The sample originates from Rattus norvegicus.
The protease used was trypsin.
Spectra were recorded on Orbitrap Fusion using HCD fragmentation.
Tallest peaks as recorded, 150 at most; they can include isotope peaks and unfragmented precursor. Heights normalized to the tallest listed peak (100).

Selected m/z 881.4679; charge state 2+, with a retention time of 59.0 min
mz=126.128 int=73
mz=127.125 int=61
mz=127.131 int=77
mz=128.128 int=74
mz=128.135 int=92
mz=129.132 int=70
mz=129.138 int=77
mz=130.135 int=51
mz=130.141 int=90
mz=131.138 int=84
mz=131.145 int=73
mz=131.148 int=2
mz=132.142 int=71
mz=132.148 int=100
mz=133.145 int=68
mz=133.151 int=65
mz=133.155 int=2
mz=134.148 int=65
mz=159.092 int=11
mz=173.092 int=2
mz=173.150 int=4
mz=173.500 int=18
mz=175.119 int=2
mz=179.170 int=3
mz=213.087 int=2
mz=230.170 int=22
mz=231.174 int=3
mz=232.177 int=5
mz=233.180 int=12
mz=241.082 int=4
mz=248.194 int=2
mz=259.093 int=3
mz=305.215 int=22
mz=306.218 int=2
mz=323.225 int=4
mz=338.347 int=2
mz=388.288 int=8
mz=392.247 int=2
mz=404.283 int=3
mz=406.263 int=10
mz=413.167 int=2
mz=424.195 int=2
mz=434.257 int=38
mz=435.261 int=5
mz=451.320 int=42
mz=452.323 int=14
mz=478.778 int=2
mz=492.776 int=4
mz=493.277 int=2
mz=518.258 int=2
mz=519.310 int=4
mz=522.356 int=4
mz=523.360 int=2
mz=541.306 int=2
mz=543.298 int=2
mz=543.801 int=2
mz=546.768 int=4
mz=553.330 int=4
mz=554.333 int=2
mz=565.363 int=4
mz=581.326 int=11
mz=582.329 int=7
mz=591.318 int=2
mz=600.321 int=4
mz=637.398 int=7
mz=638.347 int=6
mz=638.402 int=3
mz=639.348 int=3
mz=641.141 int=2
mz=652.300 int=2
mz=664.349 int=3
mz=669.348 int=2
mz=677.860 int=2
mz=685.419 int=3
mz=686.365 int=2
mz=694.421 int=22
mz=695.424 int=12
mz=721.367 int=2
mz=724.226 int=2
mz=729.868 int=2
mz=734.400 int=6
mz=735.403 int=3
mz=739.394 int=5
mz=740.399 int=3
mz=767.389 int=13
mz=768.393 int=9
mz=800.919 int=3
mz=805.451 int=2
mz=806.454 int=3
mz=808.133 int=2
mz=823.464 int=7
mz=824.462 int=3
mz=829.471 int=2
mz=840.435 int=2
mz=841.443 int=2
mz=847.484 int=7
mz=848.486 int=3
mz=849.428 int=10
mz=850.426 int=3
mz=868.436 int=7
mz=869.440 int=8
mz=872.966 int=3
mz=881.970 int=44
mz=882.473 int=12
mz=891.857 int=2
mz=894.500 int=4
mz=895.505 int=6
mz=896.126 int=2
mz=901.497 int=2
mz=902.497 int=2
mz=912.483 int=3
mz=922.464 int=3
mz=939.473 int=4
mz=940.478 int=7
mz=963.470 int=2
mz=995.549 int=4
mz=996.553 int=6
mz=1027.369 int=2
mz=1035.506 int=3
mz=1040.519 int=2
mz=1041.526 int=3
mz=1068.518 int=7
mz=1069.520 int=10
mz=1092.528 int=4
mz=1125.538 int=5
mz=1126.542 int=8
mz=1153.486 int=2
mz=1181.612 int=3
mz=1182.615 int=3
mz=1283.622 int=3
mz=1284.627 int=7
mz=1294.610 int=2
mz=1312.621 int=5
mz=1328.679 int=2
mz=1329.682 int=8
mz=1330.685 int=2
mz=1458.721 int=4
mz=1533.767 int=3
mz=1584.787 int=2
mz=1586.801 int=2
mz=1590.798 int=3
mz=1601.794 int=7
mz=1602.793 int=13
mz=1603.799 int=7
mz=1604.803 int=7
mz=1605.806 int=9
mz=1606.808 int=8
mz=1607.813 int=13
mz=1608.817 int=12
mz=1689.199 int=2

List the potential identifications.
1. [+304.2071]-EFGETAEGWK[+304.2071]: very high

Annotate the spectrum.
[(451.320, "y1 +K[+304.2071]"), (637.398, "y2 +W"), (694.421, "y3 +G"), (823.464, "y4 +E"), (894.500, "y5 +A"), (995.549, "y6 +T"), (1181.612, "y8 +GE"), (1328.679, "y9 +F"), (434.257, "b1 +[+304.2071]-E"), (581.326, "b2 +F"), (638.347, "b3 +G"), (767.389, "b4 +E"), (868.436, "b5 +T"), (939.473, "b6 +A"), (1068.518, "b7 +E"), (1125.538, "b8 +G"), (805.451, "y4-H2O"), (406.263, "a1"), (553.330, "a2"), (739.394, "a4"), (1040.519, "a7"), (159.092, "W immonium"), (305.215, "tag ion"), (126.128, "reporter ion"), (127.125, "reporter ion"), (127.131, "reporter ion"), (128.128, "reporter ion"), (128.135, "reporter ion"), (129.132, "reporter ion"), (129.138, "reporter ion"), (130.135, "reporter ion"), (130.141, "reporter ion"), (131.138, "reporter ion"), (131.145, "reporter ion"), (131.148, "reporter ion"), (132.142, "reporter ion"), (132.148, "reporter ion"), (133.145, "reporter ion"), (133.151, "reporter ion"), (133.155, "reporter ion"), (134.148, "reporter ion"), (306.218, "tag ion 13C"), (435.261, "b1 13C"), (452.323, "y1 13C"), (554.333, "a2 13C"), (582.329, "b2 13C"), (638.402, "y2 13C"), (639.348, "b3 13C"), (695.424, "y3 13C"), (740.399, "a4 13C"), (768.393, "b4 13C"), (824.462, "y4 13C"), (1182.615, "y8 13C")]